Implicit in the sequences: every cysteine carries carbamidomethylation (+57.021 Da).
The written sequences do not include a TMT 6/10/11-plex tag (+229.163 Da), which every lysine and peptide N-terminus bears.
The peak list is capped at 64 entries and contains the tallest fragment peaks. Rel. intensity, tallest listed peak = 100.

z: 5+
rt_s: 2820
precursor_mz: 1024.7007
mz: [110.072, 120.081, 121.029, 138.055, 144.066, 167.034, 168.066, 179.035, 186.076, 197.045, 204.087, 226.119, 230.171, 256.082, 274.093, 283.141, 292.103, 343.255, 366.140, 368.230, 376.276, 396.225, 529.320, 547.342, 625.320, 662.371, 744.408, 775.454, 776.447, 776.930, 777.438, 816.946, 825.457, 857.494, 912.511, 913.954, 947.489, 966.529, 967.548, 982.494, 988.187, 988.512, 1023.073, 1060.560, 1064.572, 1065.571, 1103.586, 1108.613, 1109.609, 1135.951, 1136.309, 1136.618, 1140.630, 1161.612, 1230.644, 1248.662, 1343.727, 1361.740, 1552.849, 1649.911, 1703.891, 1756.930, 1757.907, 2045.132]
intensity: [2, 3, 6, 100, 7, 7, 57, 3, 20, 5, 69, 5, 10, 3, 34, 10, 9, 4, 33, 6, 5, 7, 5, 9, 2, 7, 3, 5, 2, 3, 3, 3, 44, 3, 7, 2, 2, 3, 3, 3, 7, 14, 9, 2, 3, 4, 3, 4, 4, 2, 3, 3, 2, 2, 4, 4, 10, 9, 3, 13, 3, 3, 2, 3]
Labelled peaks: no assignments
Candidates: unidentified
Neutral mass: 5118.467 Da

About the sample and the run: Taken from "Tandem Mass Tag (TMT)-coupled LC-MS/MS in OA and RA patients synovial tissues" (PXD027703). The material is from Homo sapiens. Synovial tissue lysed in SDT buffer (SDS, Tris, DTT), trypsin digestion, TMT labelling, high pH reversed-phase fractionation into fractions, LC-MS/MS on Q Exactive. Experimental condition: run type: fraction series; material: synovial tissue; mixed groups: rheumatoid arthritis pools and osteoarthritis pools; extract: high pH reversed-phase peptide fraction. enzyme=trypsin. The peptide ions were fragmented by HCD; the mass spectrometer was Q Exactive.